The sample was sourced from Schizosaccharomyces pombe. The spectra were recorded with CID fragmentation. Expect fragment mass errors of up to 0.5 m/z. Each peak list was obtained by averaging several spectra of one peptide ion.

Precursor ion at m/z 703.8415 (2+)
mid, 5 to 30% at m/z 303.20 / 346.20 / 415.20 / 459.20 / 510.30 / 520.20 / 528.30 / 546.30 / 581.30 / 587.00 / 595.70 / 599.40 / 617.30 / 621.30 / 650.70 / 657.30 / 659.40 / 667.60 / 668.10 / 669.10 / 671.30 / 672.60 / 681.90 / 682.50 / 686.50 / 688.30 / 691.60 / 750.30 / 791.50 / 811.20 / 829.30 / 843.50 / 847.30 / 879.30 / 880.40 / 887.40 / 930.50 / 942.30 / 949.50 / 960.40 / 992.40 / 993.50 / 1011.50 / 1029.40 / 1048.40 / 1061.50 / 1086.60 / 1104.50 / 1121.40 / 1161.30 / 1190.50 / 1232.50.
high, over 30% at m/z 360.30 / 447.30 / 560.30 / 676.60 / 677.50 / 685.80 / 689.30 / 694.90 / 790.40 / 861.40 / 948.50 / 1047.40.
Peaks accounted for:
parent-H2O++: 694.90
y8: 790.40
y10: 948.50
y5: 447.30
y4: 360.30
b10: 1047.40
y6: 560.30
y9: 861.40
y7: 689.30
b9: 960.40
b10-H2O: 1029.40
b8-H2O: 829.30
y11: 1061.50
b6: 617.30
b8: 847.30
b10 iso1: 1048.40
b4: 459.20
b5-H2O: 528.30
b13: 1232.50
b5: 546.30
y12++: 595.70
b3: 346.20
y7-H2O: 671.30
y10 iso1: 949.50
b11: 1104.50
y3: 303.20
y8 iso1: 791.50
y12: 1190.50
b11-H2O: 1086.60
Top hit: SEELSATELSGGAR
How sure: confident
Competing matches: none in contention
Formula: C56H95N17O25 | Calculated mass: 1405.6685 Da | Share of listed intensity explained: 62% | Bonds covered: 11 of 13 | Protein's organism: Schizosaccharomyces pombe | Residues the ladder does not order: S1-E2, G12-A13